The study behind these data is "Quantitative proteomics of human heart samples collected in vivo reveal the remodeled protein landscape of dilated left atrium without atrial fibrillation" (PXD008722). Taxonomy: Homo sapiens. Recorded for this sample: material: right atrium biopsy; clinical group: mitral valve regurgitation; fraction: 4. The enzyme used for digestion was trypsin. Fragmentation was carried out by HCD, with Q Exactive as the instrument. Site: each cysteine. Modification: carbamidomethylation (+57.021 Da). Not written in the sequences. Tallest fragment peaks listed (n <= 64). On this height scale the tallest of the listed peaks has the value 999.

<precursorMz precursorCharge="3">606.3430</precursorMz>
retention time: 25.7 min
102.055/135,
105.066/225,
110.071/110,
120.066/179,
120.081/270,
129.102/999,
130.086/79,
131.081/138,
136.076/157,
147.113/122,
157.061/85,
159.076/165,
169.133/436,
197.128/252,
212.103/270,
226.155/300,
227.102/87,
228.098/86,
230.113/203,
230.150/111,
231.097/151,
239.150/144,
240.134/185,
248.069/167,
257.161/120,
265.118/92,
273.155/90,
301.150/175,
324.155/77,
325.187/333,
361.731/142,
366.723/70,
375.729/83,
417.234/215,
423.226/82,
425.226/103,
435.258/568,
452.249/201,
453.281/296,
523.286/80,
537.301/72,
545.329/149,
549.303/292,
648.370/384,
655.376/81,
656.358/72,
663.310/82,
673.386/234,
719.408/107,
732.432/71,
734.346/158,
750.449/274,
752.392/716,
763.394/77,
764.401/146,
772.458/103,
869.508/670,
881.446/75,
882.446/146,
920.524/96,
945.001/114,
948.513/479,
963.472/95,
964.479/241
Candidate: ASAAPKPEPVPVQKPTVT
Match probability: 99%
PTMs: none | Calculated monoisotopic mass: 1816.0094 Da | Precursor mass error: -1.3 ppm | Share of listed intensity explained: 53% | Backbone bonds with an ion: 11 of 17 | Measured neutral mass: 1816.007 Da | Termini: one end was not made by the enzyme | Stretches of unproven order: A1-S2, P5-E8, P15-V17
Ion assignments: y1-H2O 102.055, y1 120.066, a2 131.081, b2 159.076, b3-H2O 212.103, b3 230.113, internal AAP 240.134, a4 273.155, b4 301.150, internal PEP 324.155, internal PVQ 325.187, y4 417.234, internal PEPV 423.226, b9²⁺ 425.226, y8²⁺ 435.258, internal PKPE 452.249, internal PVQK 453.281, b11²⁺ 523.286, y5 545.329, internal PKPEP 549.303, internal PKPEPV 648.370, y6-H2O 655.376, y6-NH3 656.358, y6 673.386, b8 752.392, y7 772.458, y8 869.508, a10 920.524, b10 948.513